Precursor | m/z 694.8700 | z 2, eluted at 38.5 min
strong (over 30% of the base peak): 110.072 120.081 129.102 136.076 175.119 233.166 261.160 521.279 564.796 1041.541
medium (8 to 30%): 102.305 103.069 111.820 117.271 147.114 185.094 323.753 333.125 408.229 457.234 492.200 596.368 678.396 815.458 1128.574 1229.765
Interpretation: IFSPEHDIFRK
Match probability: 0.99
Elemental formula: C65H97N17O17
Monoisotopic mass: 1387.7248 Da
Error: +0.4 ppm
Matched intensity: 66%
Backbone bonds with an ion: 5 of 10
Protein match: Long-chain specific acyl-CoA dehydrogenase, mitochondrial (ACADL, P28330)
Protein's organism: Homo sapiens
Order not fixed by the main ion series: I1-F2, P4-E5, D7-R10
What each peak is: 110.07 imm(H), 120.08 imm(F), 129.10 y_1-H2O, 147.11 y_1, 185.09 int. SP, 233.17 a_2, 261.16 b_2, 408.23 y_6(2+), 521.28 y_8(2+), 564.80 y_9(2+), 678.40 y_5, 815.46 y_6, 1041.54 y_8, 1128.57 y_9

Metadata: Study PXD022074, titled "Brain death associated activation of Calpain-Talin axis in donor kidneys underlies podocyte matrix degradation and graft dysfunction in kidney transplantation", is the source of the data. This sample is of Homo sapiens origin. Sample details: run type: fraction series; material: kidney cortex biopsy, pooled; fraction: gel slice 15. The sample was digested using trypsin. Which instrument? Q Exactive HF.